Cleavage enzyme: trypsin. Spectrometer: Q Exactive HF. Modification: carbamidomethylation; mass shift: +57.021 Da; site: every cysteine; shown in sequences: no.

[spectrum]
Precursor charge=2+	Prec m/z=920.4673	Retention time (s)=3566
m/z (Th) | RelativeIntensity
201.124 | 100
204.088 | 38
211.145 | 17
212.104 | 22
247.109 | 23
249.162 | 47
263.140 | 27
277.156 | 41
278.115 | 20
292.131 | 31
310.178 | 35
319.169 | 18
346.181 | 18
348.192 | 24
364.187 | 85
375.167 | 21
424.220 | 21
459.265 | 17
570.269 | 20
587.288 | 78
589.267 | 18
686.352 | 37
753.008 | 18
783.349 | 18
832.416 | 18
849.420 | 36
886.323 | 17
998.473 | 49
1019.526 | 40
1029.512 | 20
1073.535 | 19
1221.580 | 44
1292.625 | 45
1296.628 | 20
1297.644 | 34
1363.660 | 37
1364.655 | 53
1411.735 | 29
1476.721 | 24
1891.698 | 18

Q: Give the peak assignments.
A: 201.12 -> b2; 249.16 -> int YL-CO; 263.14 -> int VY; 277.16 -> int YL; 278.12 -> int YN; 310.18 -> y2; 346.18 -> b3-H2O; 348.19 -> int YLA; 364.19 -> b3; 424.22 -> y3; 459.27 -> b4-H2O; 587.29 -> y4; 686.35 -> y5; 849.42 -> y6; 1019.53 -> y8; 1221.58 -> y10; 1292.63 -> y11; 1363.66 -> y12; 1364.66 -> y12 isotope; 1476.72 -> y13

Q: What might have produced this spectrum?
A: TVYLAASDGLYVYNYK
Conf.: 0.99

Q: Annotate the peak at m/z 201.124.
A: The signal at m/z 201.124 corresponds to b2, namely the first 2 residues (TV), charge 1+.

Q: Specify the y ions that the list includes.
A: y2, y3, y4, y5, y6, y8, y10, y11, y12 and y13.